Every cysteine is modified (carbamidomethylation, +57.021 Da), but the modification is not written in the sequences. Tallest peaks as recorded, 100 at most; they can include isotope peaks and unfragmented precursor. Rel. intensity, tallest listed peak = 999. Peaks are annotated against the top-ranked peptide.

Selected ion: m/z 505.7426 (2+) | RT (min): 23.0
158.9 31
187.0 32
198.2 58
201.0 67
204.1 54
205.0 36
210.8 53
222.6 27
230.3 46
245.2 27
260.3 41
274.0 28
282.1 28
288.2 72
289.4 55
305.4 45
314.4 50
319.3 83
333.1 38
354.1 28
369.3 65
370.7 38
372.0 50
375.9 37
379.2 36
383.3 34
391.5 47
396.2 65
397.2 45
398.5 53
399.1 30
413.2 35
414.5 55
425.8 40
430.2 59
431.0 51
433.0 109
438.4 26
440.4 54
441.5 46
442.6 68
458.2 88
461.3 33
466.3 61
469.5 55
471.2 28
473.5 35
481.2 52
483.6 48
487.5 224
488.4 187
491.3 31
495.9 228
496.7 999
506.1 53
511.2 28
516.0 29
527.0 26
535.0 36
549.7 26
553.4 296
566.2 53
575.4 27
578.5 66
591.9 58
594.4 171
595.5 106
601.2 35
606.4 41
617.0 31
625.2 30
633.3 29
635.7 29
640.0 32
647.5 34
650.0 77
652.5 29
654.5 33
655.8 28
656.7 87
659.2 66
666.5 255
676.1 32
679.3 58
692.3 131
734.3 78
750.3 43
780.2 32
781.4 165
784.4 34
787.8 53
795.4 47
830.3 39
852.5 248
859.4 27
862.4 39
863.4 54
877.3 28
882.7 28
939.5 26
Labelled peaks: {"319.3": "y3", "466.3": "y4", "553.4": "y5", "666.5": "y6", "795.4": "y7", "852.5": "y8", "939.5": "y9", "458.2": "b5", "692.3": "b7", "198.2": "b3-H2O", "496.7": "precursor-H2O++"}
Best match: ASGELSFDGK, probability 99%
Modified residues: none | Chemical formula: C43H67N11O17 | Calculated mass: 1009.4716 Da | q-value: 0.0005 | Measured neutral mass: 1009.471 Da

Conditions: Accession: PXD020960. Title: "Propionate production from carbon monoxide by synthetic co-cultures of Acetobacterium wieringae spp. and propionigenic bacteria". The study covers Acetobacterium wieringae and Anaerotignum neopropionicum DSM 3847. Proteolytic enzyme: trypsin. Recorded with CID fragmentation (instrument: LTQ Orbitrap). MS2 resolution: low (0.5 m/z tolerance).